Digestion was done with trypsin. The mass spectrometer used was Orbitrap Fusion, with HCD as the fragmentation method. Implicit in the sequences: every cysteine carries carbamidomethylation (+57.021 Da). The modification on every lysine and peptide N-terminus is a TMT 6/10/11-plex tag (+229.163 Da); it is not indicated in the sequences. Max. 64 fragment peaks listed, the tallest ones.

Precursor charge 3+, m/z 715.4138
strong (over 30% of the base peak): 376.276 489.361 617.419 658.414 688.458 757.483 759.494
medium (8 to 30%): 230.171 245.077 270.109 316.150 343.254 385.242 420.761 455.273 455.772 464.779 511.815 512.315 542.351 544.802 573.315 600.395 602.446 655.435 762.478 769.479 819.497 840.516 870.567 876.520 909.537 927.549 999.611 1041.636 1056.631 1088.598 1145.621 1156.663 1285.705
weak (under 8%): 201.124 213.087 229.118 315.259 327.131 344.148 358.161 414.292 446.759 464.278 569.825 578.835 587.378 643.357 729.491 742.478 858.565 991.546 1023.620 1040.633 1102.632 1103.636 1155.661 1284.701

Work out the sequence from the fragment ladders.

The 3+ precursor at m/z 715.4138 corresponds to a neutral mass of 2143.220 Da.

y series, C-terminal residue first, counted from water plus a proton (19.018):
y1 376.276: +357.258 = K(+229.16)
y2 489.361: +113.085 = L/I
y3 602.446: +113.085 = L/I
y4 762.478: +160.032 = C(+57.02)
y5 819.497: +57.019 = G
y6 876.520: +57.023 = G
y7 991.546: +115.026 = D
y8 1088.598: +97.052 = P
y9 1145.621: +57.023 = G
From: last y ion; to: whole peptide (MH+); difference: 998.61 = a gap, not read here

b series, read from the N-terminus, starting from a proton (1.007):
b1 343.254: +342.247 = L/I with the terminal +229.16
b3 587.378: +244.124 = tentatively F + P, or L/I + M, order unknown
b4 658.414: +71.036 = A
b5 757.483: +99.069 = V
b6 870.567: +113.084 = L/I
b7 999.611: +129.044 = E
b8 1056.631: +57.020 = G

The steps fix L<244.124>AVLEGPDGGCLLK, where a mass stands for residues that they leave open. Read L as L or I.

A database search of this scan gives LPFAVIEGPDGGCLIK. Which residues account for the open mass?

PF accounts for the 244.124 gap (calc. 244.121).
The peptide's calculated mass is 2143.212 Da.

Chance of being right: 99%
Labelled peaks: y1 at 376.276 | y2 at 489.361 | b5 at 757.483 | b4 at 658.414 | b6 at 870.567 | b7 at 999.611 | y3 at 602.446 | b1 at 343.254 | y6 at 876.520 | y4 at 762.478 | b8 at 1056.631 | whole tag at 230.171 | y8 at 1088.598 | y5 at 819.497 | y8^2 at 544.802 | y9 at 1145.621 | int(GPD) at 270.109 | y9^2 at 573.315 | y7 at 991.546 | b3 at 587.378 | a5 at 729.491 | a1 at 315.259 | int(GPDG) at 327.131 | int(PD) at 213.087
Further peaks fit a co-eluting peptide: IAQLNASIDEVAAQLK [z=3] - b2 at 414.292 | b3 at 542.351 | y3 at 617.419 | b4 at 655.435 | y4 at 688.458 | y5 at 759.494 | b5 at 769.479 | b6 at 840.516 | y6 at 858.565 | b7 at 927.549 | b8 at 1040.633 | y8 at 1102.632 | b9 at 1155.661 | b10 at 1284.701